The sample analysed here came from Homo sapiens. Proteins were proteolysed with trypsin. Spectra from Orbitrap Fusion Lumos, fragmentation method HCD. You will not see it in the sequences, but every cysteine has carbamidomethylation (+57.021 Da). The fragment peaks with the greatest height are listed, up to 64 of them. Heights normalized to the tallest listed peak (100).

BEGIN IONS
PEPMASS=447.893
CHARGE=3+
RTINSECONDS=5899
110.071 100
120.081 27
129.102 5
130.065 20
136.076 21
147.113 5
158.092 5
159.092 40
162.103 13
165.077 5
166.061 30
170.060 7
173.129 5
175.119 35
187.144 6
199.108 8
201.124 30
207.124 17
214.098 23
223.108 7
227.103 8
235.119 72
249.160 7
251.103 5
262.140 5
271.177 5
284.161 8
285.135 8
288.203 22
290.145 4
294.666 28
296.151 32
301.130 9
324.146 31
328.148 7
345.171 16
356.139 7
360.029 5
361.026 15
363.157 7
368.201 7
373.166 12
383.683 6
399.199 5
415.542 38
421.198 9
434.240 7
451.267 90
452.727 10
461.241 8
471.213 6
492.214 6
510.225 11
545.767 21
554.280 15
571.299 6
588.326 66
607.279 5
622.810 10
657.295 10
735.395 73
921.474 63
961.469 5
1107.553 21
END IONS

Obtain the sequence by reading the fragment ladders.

For precursor m/z 447.893 and charge 3+: neutral mass 1340.657 Da.

The y series is read from the C-terminus and starts from water plus a proton (19.018):
y1 175.119: +156.101 = R
y2 288.203: +113.084 = L/I
y3 451.267: +163.064 = Y
y4 588.326: +137.059 = H
y5 735.395: +147.069 = F
y6 921.474: +186.079 = W
y7 1107.553: +186.079 = W
Interval from the last y ion to the full peptide (MH+): 234.11 = a gap that fits A + Y, or F + S, or H + P (order open)

b series (read from the N-terminus; start 1.007, a proton):
b2 235.119: +234.112 = a gap that fits A + Y, or F + S, or H + P (order open)
b3 421.198: +186.079 = W
b4 607.279: +186.081 = W

What the steps support is [234.112 Da]WWFHYLR; they leave the rest open. Any L could be I.

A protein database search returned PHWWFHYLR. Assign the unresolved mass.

234.112 Da is PH, whose residues add up to 234.112.
Calculated mass 1340.657 Da; observed 1340.657 Da.

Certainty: 0.99
Peak identities:
* 110.071 = Imm-H
* 120.081 = Imm-F
* 136.076 = Imm-Y
* 158.092 = y1-NH3
* 159.092 = Imm-W
* 175.119 = y1
* 207.124 = a2
* 235.119 = b2
* 271.177 = y2-NH3
* 285.135 = int(FH)
* 288.203 = y2
* 294.666 = y4++
* 296.151 = int(HW-CO)
* 301.130 = int(HY)
* 324.146 = int(HW)
* 345.171 = int(WW-CO)
* 368.201 = y5++
* 373.166 = int(WW)
* 415.542 = y8+++
* 421.198 = b3
* 434.240 = y3-NH3
* 451.267 = y3
* 452.727 = y6-NH3++
* 461.241 = y6++
* 471.213 = int(WFH)
* 510.225 = int(HWW)
* 545.767 = y7-NH3++
* 554.280 = y7++
* 571.299 = y4-NH3
* 588.326 = y4
* 607.279 = b4
* 622.810 = y8++
* 657.295 = int(HWWF)
* 735.395 = y5
* 921.474 = y6
* 1107.553 = y7